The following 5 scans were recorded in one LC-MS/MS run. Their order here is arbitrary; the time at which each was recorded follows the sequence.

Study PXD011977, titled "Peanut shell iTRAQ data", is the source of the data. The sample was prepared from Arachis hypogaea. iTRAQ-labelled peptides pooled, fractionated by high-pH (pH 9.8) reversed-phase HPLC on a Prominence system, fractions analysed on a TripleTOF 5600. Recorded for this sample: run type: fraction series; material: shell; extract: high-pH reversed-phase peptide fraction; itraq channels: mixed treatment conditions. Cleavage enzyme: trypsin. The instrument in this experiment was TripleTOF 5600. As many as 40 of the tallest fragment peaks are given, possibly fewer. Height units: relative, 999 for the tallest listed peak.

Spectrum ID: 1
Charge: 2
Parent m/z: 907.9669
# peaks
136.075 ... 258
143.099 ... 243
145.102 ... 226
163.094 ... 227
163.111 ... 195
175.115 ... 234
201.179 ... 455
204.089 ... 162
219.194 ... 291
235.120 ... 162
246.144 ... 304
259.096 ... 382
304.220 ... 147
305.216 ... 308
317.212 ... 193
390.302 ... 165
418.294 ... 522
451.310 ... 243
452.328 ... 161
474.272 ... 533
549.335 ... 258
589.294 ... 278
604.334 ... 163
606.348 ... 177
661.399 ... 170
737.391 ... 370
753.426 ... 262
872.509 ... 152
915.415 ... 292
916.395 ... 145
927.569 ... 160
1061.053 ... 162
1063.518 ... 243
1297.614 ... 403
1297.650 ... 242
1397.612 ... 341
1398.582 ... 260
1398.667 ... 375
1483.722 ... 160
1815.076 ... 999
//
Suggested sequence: (+304.21)-LMGFFPNDDEVAR
Confidence: 99%
Fragment ions: a1 (390.302), b1 (418.294), b2 (549.335), y5 (589.294), b4 (753.426), y8 (915.415), y12 (1397.612)
Eluted at 43.0 min

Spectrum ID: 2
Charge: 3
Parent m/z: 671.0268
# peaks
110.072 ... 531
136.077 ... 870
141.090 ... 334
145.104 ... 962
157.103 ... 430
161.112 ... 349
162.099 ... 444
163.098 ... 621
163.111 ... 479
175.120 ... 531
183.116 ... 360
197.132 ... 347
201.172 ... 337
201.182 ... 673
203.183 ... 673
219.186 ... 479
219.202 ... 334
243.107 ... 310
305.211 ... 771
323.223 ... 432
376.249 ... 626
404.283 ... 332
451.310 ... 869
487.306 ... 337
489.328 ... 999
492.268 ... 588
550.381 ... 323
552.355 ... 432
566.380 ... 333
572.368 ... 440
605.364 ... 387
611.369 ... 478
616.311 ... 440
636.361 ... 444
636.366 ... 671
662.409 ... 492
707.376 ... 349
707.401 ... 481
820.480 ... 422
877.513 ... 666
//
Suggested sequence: (+304.21)-AIM(+15.99)AIGVDEEPNK(+304.21)
Confidence: 99%
Fragment ions: cleaved tag (305.211), b1 (376.249), y1 (451.310), b2 (489.328), b3-CH4SO (572.368), b3 (636.366), y3 (662.409), b4 (707.401), b5 (820.480), b6 (877.513)
Eluted at 17.2 min

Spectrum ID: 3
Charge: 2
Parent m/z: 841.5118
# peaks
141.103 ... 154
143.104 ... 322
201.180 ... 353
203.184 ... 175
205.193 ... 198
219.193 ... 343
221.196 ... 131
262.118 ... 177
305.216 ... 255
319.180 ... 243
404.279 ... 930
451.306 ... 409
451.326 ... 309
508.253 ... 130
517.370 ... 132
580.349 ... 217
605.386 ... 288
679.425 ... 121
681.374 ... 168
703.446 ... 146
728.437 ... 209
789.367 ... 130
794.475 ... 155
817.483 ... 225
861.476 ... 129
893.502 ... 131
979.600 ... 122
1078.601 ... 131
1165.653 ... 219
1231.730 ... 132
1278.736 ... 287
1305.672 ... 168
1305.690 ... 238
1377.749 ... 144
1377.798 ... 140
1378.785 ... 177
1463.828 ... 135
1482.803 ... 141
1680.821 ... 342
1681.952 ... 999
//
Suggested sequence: (+304.21)-VLWNSVVEK(+304.21)
Confidence: 99%
Fragment ions: b1 (404.279), y1 (451.326), b2 (517.370), y3 (679.425), b3 (703.446), b4 (817.483), y7 (1165.653), y8 (1278.736)
Eluted at 28.2 min

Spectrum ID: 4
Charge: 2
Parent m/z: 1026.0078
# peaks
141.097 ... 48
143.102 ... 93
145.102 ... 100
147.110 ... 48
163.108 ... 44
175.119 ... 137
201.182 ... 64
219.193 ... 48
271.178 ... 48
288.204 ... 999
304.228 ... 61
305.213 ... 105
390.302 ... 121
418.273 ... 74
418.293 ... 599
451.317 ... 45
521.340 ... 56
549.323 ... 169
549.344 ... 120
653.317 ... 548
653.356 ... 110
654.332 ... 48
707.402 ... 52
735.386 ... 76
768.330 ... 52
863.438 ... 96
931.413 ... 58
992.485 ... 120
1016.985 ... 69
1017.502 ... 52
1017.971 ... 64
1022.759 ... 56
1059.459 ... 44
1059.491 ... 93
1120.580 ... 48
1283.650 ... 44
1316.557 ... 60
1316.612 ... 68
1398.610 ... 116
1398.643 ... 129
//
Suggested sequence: (+304.21)-IMGEQEQYDSYDIR
Confidence: 99%
Fragment ions: y1 (175.119), y2-NH3 (271.178), y2 (288.204), cleaved tag (305.213), a1 (390.302), b1 (418.293), a2 (521.340), b2 (549.344), y5 (653.317), y7 (931.413), b6 (992.485), p-H2O^2 (1016.985), y8 (1059.459), b7 (1120.580), b8 (1283.650), y10 (1316.557), b9 (1398.643)
Eluted at 23.8 min

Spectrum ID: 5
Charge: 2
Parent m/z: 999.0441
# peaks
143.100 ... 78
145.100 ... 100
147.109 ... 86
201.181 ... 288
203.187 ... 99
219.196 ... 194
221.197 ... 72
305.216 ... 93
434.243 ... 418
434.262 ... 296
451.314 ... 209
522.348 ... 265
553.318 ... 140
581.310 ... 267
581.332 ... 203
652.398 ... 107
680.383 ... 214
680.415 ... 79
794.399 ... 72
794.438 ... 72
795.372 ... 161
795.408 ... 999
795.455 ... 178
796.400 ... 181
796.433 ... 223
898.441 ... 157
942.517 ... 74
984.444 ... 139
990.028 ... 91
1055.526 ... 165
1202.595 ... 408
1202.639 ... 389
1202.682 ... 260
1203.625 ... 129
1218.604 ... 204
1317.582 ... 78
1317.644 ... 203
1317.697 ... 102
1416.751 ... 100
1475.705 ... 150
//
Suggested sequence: (+304.21)-EFVDPYYQEAK(+304.21)
Confidence: 99%
Fragment ions: b1 (434.262), y1 (451.314), y2 (522.348), a2 (553.318), b2 (581.332), a3 (652.398), b3 (680.383), b4 (795.408), y5 (942.517), p-H2O^2 (990.028), b6 (1055.526), y7 (1202.639), b7 (1218.604), y8 (1317.644), y9 (1416.751), b9 (1475.705)
Eluted at 21.6 min